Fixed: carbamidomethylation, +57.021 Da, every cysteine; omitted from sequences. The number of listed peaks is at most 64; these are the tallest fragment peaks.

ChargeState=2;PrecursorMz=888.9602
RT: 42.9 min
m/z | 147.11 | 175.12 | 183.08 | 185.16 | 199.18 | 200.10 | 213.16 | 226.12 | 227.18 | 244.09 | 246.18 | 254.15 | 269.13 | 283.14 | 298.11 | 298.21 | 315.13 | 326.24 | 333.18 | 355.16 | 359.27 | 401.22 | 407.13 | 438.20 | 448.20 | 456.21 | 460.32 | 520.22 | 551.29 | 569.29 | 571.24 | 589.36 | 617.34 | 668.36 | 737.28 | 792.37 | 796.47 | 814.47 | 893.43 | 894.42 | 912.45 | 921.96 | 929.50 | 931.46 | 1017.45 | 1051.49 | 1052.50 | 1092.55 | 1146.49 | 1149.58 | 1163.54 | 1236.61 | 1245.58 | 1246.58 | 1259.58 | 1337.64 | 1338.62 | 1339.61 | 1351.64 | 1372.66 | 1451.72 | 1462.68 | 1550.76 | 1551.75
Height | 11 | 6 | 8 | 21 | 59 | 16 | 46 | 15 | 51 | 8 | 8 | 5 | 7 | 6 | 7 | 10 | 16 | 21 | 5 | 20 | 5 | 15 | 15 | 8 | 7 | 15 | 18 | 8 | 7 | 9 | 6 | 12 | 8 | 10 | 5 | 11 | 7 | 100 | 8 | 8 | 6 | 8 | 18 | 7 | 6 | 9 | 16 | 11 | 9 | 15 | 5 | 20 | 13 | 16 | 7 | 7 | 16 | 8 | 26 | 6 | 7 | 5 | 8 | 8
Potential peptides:
1) ILAQN[Deamidated]SGYDPQETIVK (confidence 0.99)
Mods: deamidation on N5; Chemical formula: C78H125N19O28; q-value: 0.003; Observed mass: 1775.906 Da; Order not fixed by the main ion series: P10-Q11
Peak labels: 147.11: y1, 246.18: y2, 359.27: y3, 460.32: y4, 589.36: y5, 814.47: y7, 929.50: y8, 1092.55: y9, 1149.58: y10, 1236.61: y11, 1351.64: y12, 227.18: b2, 298.21: b3, 1462.68: y13-NH3, 199.18: a2, 185.16: int. IV-CO, 200.10: int. AQ, 213.16: int. IV, 226.12: int. PQ, 244.09: int. QN[Deamidated], 315.13: int. AQN[Deamidated], 355.16: int. PQE, 456.21: int. PQET, 569.29: int. PQETI, 668.36: int. PQETIV

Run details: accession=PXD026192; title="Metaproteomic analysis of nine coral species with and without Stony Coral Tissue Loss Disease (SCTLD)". Conditions of this sample: organism: Diploria labyrinthiformis; material: coral nubbin (tissue with skeleton). The protease here was trypsin. Mass spectrometer: Orbitrap Fusion Lumos.